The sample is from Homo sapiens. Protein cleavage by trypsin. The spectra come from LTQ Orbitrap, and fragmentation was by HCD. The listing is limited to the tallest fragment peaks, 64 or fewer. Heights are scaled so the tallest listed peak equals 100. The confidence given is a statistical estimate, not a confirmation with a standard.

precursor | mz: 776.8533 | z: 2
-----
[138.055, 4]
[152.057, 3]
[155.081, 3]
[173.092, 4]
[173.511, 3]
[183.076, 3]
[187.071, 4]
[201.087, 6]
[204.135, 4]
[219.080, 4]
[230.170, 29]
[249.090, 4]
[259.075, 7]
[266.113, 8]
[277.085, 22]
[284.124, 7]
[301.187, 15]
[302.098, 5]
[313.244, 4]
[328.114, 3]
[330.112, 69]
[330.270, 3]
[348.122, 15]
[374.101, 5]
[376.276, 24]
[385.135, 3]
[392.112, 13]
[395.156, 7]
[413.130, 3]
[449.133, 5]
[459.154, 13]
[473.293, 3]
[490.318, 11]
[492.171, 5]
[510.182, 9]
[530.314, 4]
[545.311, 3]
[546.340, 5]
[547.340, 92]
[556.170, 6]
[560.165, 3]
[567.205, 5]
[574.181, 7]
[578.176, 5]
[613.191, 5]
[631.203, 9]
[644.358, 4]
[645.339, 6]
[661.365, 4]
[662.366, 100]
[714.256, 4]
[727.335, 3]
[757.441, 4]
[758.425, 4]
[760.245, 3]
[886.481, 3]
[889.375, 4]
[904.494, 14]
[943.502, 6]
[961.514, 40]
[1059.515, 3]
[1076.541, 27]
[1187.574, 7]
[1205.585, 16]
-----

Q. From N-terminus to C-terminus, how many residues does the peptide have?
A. The peptide is 12 residues long.

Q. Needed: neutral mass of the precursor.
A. The value is 1551.692 Da, the product of (m/z − 1.00728) and 2.

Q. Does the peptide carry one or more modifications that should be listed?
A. Yes, the peptide carries oxidation on M3 and a TMT 6/10/11-plex tag on K12.

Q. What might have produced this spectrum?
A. EAM(ox)EDGEIDGNK(tmt) - 0.99

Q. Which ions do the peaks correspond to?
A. y4 = 662.366, y3 = 547.340, b3-H2O = 330.112, y7 = 961.514, whole tag = 230.170, y8 = 1076.541, y1 = 376.276, M(ox)E internal = 277.085, y9 = 1205.585, b3 = 348.122, y6 = 904.494, b4-H2O = 459.154, M(ox)ED internal = 392.112, y2 = 490.318, b6-H2O = 631.203, b5-H2O = 574.181, b3-CH4SO = 284.124, y9-H2O = 1187.574, M(ox)E-H2O internal = 259.075, y4-NH3 = 645.339, y7-H2O = 943.502, b2 = 201.087, M(ox)ED-H2O internal = 374.101, M(ox)EDG internal = 449.133, EDG internal = 302.098, y4-H2O = 644.358, y5-NH3 = 758.425, b7-CH4SO = 714.256, M(ox)E-CO internal = 249.090, a2 = 173.092, y3-NH3 = 530.314, y5-H2O = 757.441, AM(ox) internal = 219.080, GE internal = 187.071, b2-H2O = 183.076, b7-H2O = 760.245, y6-H2O = 886.481, y8-NH3 = 1059.515, y2-NH3 = 473.293